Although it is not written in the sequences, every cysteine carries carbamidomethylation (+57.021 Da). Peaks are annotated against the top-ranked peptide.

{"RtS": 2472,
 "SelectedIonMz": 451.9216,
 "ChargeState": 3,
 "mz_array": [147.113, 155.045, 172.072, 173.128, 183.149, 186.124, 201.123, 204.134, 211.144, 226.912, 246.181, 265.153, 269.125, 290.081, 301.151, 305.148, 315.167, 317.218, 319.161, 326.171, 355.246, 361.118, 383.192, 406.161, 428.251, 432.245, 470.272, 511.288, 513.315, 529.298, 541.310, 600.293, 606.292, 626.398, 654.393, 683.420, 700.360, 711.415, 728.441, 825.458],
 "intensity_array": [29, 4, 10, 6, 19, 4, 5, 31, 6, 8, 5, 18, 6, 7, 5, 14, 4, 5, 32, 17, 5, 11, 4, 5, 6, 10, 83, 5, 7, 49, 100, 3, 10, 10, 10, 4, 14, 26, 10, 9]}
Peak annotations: {"b5": 541.31, "b4": 470.27, "y5": 529.30, "y3": 319.16, "y2": 204.13, "y1": 147.11, "b7": 711.42, "int PI-CO": 183.15, "y5++": 265.15, "int PID": 326.17, "y7": 700.36, "int GN": 172.07, "b6": 654.39, "y4": 432.25, "a6": 626.40, "b8": 825.46, "a5": 513.32, "int PI": 211.14, "int GNP": 269.13, "y5-H2O": 511.29, "b3": 355.25, "y3-H2O": 301.15, "a7": 683.42, "y2-H2O": 186.12, "int PIDG": 383.19}
Top candidate: RVVDALGNPIDGK
How sure: 99%
Not ruled out: none close
Modifications: none | Mass error: +1.3 ppm | Explained intensity: 83% | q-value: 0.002 | Precursor neutral mass: 1352.743 Da | Peptide ends: one end was not made by the enzyme | Stretches of unproven order: R1-V3

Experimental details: The protease here was trypsin. Spectra from Orbitrap Exploris 480, fragmentation method HCD.